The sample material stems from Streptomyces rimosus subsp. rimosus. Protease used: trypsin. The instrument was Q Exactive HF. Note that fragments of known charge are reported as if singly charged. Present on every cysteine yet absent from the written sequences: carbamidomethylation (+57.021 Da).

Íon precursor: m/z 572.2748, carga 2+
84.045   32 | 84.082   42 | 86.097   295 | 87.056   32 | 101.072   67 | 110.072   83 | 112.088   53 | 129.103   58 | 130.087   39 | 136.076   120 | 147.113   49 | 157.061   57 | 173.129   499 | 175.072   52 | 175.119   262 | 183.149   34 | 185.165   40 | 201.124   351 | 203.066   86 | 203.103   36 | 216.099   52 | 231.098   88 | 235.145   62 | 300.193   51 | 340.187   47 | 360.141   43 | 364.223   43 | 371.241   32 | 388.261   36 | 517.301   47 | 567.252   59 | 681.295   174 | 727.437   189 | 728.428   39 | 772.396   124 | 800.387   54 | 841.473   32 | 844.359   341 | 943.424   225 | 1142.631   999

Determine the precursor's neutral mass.
1142.535 Da, the result of (m/z minus 1.00728) times 2.

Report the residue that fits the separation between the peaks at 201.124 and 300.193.
A gap of 99.069 fits valine (V), residue mass 99.068.

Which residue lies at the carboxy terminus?
Arginine (R)

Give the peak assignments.
y(1)+ at 175.119, y(4)+ at 567.252, y(5)+ at 681.295, y(6)+ at 844.359, y(7)+ at 943.424, b(2)+ at 201.124, b(3)+ at 300.193, a(2)+ at 173.129, immonium L/I at 86.097, immonium N at 87.056, immonium R-NH3 at 112.088, immonium Y at 136.076

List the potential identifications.
SLVYNYNDR
Est. probability: 99%

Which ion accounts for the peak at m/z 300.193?
The annotation at m/z 300.193 is b(3)+, which stands for the first 3 residues (SLV), charge 1+.